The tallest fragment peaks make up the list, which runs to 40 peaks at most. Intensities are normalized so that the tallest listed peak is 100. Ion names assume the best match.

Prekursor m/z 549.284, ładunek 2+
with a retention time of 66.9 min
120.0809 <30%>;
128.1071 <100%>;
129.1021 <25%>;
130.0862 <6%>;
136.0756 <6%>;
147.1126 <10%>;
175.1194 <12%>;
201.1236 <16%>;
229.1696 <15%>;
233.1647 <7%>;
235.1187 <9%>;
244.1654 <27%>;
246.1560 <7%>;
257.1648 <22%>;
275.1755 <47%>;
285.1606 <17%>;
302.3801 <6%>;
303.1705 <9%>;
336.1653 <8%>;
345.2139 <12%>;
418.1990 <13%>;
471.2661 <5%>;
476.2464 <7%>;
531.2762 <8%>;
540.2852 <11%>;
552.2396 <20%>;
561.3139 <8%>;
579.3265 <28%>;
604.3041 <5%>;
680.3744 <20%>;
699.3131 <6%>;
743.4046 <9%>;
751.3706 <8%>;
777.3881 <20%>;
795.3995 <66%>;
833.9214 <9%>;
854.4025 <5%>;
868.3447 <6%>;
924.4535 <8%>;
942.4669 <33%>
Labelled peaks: {"imm. F": 120.0809, "a1+": 128.1071, "y1-H2O+": 129.1021, "y1-NH3+": 130.0862, "y1+": 147.1126, "PH internal": 235.1187, "y2+": 244.1654, "a2+": 275.1755, "b2-H2O+": 285.1606, "b2+": 303.1705, "TPH internal": 336.1653, "y3+": 345.2139, "b3+": 418.1990, "parent-H2O++": 540.2852, "y5-H2O+": 561.3139, "y5+": 579.3265, "y6+": 680.3744, "y7-H2O+": 777.3881, "y7+": 795.3995, "b7+": 854.4025, "y8-H2O+": 924.4535, "y8+": 942.4669}
Top hit: [Acetyl]-LFDTPHTPK (confident)
Monoisotopic mass: 1096.5553 Da; Bond coverage: 7 of 8; Protein's organism: Homo sapiens; Observed mass: 1096.553 Da; Order not fixed by the main ion series: P5-H6

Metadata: Organism(s): Homo sapiens. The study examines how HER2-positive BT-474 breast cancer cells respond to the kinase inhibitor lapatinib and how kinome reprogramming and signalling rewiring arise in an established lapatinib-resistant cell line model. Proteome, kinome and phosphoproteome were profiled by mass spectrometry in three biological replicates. Experimental condition: material: cultured breast cancer cells. Proteolytic enzyme: trypsin. Fragmented using HCD.